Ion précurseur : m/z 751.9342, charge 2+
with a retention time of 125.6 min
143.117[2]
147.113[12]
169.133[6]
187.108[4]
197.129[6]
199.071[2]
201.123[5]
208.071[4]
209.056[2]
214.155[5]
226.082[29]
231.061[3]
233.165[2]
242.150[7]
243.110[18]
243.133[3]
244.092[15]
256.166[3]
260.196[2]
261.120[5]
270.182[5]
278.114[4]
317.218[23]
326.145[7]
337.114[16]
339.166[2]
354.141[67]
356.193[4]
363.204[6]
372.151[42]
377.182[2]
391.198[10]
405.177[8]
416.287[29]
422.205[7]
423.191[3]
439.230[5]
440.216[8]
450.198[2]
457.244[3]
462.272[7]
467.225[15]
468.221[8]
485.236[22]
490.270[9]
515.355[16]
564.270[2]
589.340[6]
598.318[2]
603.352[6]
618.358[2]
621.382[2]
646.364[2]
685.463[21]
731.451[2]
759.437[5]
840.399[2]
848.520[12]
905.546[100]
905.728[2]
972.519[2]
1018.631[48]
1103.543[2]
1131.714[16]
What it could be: {"ENQLIGYGIVVGLK": "50%", "ENQLLGYGIVVGLK": "50%"}
The sequence fits with Ile and with Leu.
Assigned peaks, taking the likeliest candidate:
147.11	y(1)
214.16	internal QL-CO
226.08	b(2)-H2O
242.15	internal QL
243.11	internal NQ
244.09	b(2)
256.17	internal VVG
260.20	y(2)
270.18	internal GIV
278.11	internal GYG
317.22	y(3)
354.14	b(3)-H2O
356.19	internal NQL
372.15	b(3)
391.20	internal IGYG
416.29	y(4)
467.23	b(4)-H2O
485.24	b(4)
515.36	y(5)
598.32	b(5)
685.46	y(7)
848.52	y(8)
905.55	y(9)
1018.63	y(10)
1131.71	y(11)

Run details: Sample conditions: organism: Bdellovibrio bacteriovorus; material: cells; extract: whole cell extract; method: Q Exactive, HCD, 120 min gradient. Cleavage enzyme: trypsin. The fragmentation method was HCD.